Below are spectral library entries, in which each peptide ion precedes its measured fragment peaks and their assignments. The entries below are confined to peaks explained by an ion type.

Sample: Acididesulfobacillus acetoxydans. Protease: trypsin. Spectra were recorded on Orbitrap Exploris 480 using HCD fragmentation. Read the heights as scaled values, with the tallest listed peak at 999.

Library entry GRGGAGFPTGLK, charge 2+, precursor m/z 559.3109
120.081 129 imm F
129.103 999 y1-H2O
130.087 336 y1-NH3
147.114 719 y1
181.097 79 internal-PT-H2O
197.104 96 b2-NH3
199.108 62 internal-PT
214.129 88 b2
260.197 109 y2
317.219 200 y3
392.197 74 b9-H2O^2+
418.271 77 y4
429.713 75 b10^2+
456.230 74 b6
515.324 319 y5
550.305 255 p-H2O^2+
550.810 321 p-H2O^2+ isotope
575.309 331 a7
603.302 985 b7
719.406 91 y7
773.410 130 y8-NH3
801.404 225 b9
830.427 107 a10
858.426 768 b10
904.491 132 y10
943.520 541 a11
971.511 380 b11
Probability correct: 99%

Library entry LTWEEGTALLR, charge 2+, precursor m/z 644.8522
102.055 151 imm E
159.093 557 imm W
175.120 299 y1
187.146 253 a2
215.141 314 b2
472.324 127 y4
529.271 284 y9-NH3^2+
537.781 104 y9^2+
630.395 621 y6
741.421 108 y7-H2O
759.441 999 y7
888.482 903 y8
1074.567 652 y9
1175.619 111 y10
Probability correct: 99%

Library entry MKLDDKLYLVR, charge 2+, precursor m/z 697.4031
104.053 413 imm M
136.076 140 imm Y
175.120 415 y1
260.145 237 b2
373.230 199 b3
387.276 77 y3
488.258 85 b4
550.336 182 y4
567.832 381 y9^2+
603.289 95 b5
631.880 329 y10^2+
663.427 219 y5
791.521 260 y6
844.465 71 b7
906.546 343 y7
1021.573 592 y8
1134.656 999 y9
1262.760 89 y10
Probability correct: 99%

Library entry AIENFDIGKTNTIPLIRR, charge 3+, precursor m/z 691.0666
102.056 44 imm E
112.088 24 imm R-NH3
120.081 75 imm F
157.134 999 a2
166.115 41 y2^2+
175.120 131 y1
185.129 390 b2
215.141 32 internal-TI
216.100 25 internal-TN
226.084 46 internal-EN-H2O
234.125 29 internal-NF-CO
243.135 21 internal-IE
244.095 73 internal-EN
262.120 22 internal-NF
314.173 48 b3
327.725 106 y5^2+
357.178 18 internal-IEN
373.153 29 internal-ENF-H2O
377.146 29 internal-NFD
391.162 17 internal-ENF
428.218 33 b4
480.330 20 internal-PLIR
491.814 17 y8^2+
542.340 59 y9^2+
542.839 59 y9^2+ isotope
575.288 25 b5
586.674 77 y15^3+
606.386 47 y10^2+
626.383 26 y11-NH3^2+
629.689 175 y16^3+
634.898 371 y11^2+
637.417 58 y5-NH3
654.444 224 y5
667.385 62 y17^3+
682.922 37 y12-NH3^2+
685.389 54 p-NH3^3+
685.721 81 p-NH3^3+ isotope
739.950 38 y13-H2O^2+
740.441 53 y13-NH3^2+
748.953 416 y13^2+
813.479 22 y14-H2O^2+
813.979 38 y14-NH3^2+
822.487 371 y14^2+
879.511 568 y15^2+
935.028 182 y16-H2O^2+
935.521 465 y16-NH3^2+
944.031 963 y16^2+
1066.653 18 y9-NH3
Probability correct: 99%